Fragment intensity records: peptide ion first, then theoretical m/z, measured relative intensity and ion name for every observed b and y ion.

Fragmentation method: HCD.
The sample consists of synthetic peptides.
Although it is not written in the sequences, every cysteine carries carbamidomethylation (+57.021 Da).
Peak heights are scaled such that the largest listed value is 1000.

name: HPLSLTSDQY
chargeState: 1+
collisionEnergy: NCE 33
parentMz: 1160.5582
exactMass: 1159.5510
m_z: [235.119, 310.140, 348.203, 425.167, 435.235, 512.199, 548.319, 613.246, 649.367, 726.330, 736.399, 813.362, 851.426, 926.447, 979.484, 1023.499]
rel: [1000, 84, 291, 26, 200, 35, 177, 104, 88, 46, 66, 94, 216, 66, 255, 314]
ann: ["b2", "y2", "b3", "y3", "b4", "y4", "b5", "y5", "b6", "y6", "b7", "y7", "b8", "y8", "b9", "y9"]

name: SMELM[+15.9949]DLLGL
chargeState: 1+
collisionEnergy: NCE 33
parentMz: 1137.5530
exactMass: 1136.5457
m_z: [219.080, 348.122, 608.242, 723.269, 836.353]
rel: [327, 1000, 252, 608, 219]
ann: ["b2", "b3", "b5", "b6", "b7"]

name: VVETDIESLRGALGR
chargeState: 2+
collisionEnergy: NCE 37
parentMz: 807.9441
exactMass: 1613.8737
m_z: [175.119, 199.144, 232.140, 328.187, 345.224, 371.738, 415.254, 416.262, 473.283, 479.775, 536.317, 544.261, 593.831, 644.354, 708.876, 758.410, 829.500, 958.543, 1142.605, 1199.627, 1270.664, 1440.769]
rel: [324, 310, 49, 98, 53, 15, 293, 16, 258, 40, 1000, 81, 70, 269, 73, 119, 41, 19, 34, 12, 146, 50]
ann: ["y1", "b2", "y2", "b3", "y3", "y7++", "y8++", "y4", "y5", "y9++", "y10++", "b5", "y11++", "y12++", "y13++", "y14++", "y8", "y9", "b10", "b11", "b12", "b14"]

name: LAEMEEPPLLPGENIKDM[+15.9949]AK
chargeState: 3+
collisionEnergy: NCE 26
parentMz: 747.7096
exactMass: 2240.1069
m_z: [147.113, 185.128, 314.171, 365.185, 445.212, 559.779, 574.254, 608.307, 616.321, 703.297, 721.390, 721.391, 769.916, 834.437, 835.434, 898.959, 964.477, 964.479, 1010.486, 1029.000, 1118.551]
rel: [15, 105, 157, 11, 19, 137, 67, 16, 41, 83, 90, 90, 1000, 129, 47, 89, 122, 122, 17, 57, 128]
ann: ["y1", "b2", "b3", "y3", "b4", "y10++", "b5", "y5", "y11++", "b6", "y13++", "y6", "y14++", "y15++", "y7", "y16++", "y8", "y17++", "b9", "y18++", "y10"]

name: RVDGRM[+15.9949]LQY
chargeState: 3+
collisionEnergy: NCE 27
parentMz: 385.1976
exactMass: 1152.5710
m_z: [182.081, 256.177, 292.667, 366.185, 371.204, 422.727, 423.224, 486.756]
rel: [555, 38, 186, 709, 159, 1000, 355, 672]
ann: ["y1", "b2", "b5++", "b6++", "b3", "b7++", "y3", "b8++"]

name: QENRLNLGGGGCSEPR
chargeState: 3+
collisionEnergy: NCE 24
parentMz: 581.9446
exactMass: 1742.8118
m_z: [258.108, 272.172, 324.642, 353.153, 378.193, 381.664, 401.214, 410.174, 434.735, 438.685, 463.246, 488.246, 491.757, 495.227, 520.268, 528.253, 548.778, 552.249, 608.791, 628.794, 641.337, 648.277, 686.841, 705.298, 736.831, 743.863, 755.379, 762.320, 808.384, 819.341, 868.464, 876.363, 925.485, 982.506, 989.447]
rel: [72, 357, 97, 102, 277, 152, 60, 196, 183, 302, 157, 378, 48, 193, 72, 15, 17, 18, 18, 19, 47, 179, 23, 234, 40, 253, 331, 267, 135, 578, 156, 1000, 85, 69, 101]
ann: ["b2", "y2", "y5++", "y6++", "b6++", "y7++", "y3", "y8++", "b7++", "y9++", "b8++", "y4", "b9++", "y10++", "b10++", "b4", "b11++", "y11++", "y12++", "b12++", "b5", "y5", "y13++", "y6", "b14++", "y14++", "b6", "y7", "y15++", "y8", "b7", "y9", "b8", "b9", "y10"]

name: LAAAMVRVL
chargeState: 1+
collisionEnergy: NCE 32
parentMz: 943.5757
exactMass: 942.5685
m_z: [185.128, 231.170, 256.166, 327.203, 387.271, 458.243, 486.340, 557.312, 617.380, 688.417, 713.413, 759.455, 812.481, 830.492]
rel: [79, 32, 249, 449, 118, 382, 78, 198, 34, 49, 840, 37, 323, 1000]
ann: ["b2", "y2", "b3", "b4", "y3", "b5", "y4", "b6", "y5", "y6", "b7", "y7", "b8", "y8"]

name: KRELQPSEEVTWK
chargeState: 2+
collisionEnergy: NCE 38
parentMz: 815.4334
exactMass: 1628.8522
m_z: [147.113, 285.203, 333.192, 376.724, 414.246, 420.240, 434.240, 484.762, 527.330, 533.308, 549.283, 598.817, 655.389, 662.351, 752.441, 839.473, 968.516, 975.478, 1097.559, 1196.627, 1297.675]
rel: [685, 127, 958, 71, 134, 124, 458, 301, 245, 159, 522, 102, 1000, 48, 38, 72, 452, 92, 868, 125, 112]
ann: ["y1", "b2", "y2", "b6++", "b3", "b7++", "y3", "b8++", "b4", "y4", "b9++", "b10++", "b5", "y5", "b6", "b7", "b8", "y8", "b9", "b10", "b11"]

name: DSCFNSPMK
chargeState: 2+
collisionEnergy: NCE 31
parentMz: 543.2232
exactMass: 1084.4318
m_z: [147.113, 203.066, 278.153, 363.097, 375.206, 442.194, 462.238, 485.710, 576.281, 723.349, 883.380]
rel: [282, 202, 137, 131, 649, 219, 368, 19, 580, 1000, 567]
ann: ["y1", "b2", "y2", "b3", "y3", "y7++", "y4", "y8++", "y5", "y6", "y7"]

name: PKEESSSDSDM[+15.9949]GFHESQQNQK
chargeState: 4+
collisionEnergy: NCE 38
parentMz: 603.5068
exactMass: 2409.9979
m_z: [147.113, 226.155, 275.171, 286.140, 355.198, 389.214, 430.685, 484.240, 499.736, 517.273, 571.272, 573.270, 601.781, 645.331, 658.304, 675.299, 732.363, 732.812, 745.336, 776.328, 833.842, 860.363, 861.406, 998.465, 1202.555]
rel: [371, 687, 276, 310, 298, 639, 393, 224, 603, 287, 736, 216, 819, 269, 496, 635, 759, 571, 230, 1000, 609, 244, 933, 790, 219]
ann: ["y1", "b2", "y2", "b5++", "b3", "y3", "b8++", "b4", "y8++", "y4", "b5", "y9++", "y10++", "y5", "b6", "y11++", "y6", "y12++", "b7", "y13++", "y14++", "b8", "y7", "y8", "y10"]

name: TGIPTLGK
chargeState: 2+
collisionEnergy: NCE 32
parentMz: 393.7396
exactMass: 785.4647
m_z: [147.113, 159.076, 204.134, 258.163, 272.160, 314.705, 317.218, 369.213, 418.266, 515.319, 628.403, 685.424]
rel: [75, 238, 280, 144, 43, 5, 430, 81, 218, 1000, 44, 55]
ann: ["y1", "b2", "y2", "y5++", "b3", "y6++", "y3", "b4", "y4", "y5", "y6", "y7"]

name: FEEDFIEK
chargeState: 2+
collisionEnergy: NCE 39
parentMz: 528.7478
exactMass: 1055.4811
m_z: [147.113, 268.658, 276.155, 277.118, 389.239, 406.161, 521.188, 536.308, 651.335, 780.377, 909.420]
rel: [731, 17, 1000, 513, 579, 33, 312, 509, 337, 560, 357]
ann: ["y1", "y4++", "y2", "b2", "y3", "b3", "b4", "y4", "y5", "y6", "y7"]

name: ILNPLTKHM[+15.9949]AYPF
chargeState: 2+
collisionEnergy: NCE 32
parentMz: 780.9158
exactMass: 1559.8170
m_z: [166.086, 227.175, 263.139, 341.218, 426.202, 532.800, 568.318, 610.810, 649.850, 667.832, 1220.613, 1298.693, 1334.656]
rel: [37, 244, 1000, 103, 45, 21, 37, 80, 23, 43, 97, 74, 28]
ann: ["y1", "b2", "y2", "b3", "y3", "b9++", "b10++", "y10++", "b11++", "y11++", "y10", "b11", "y11"]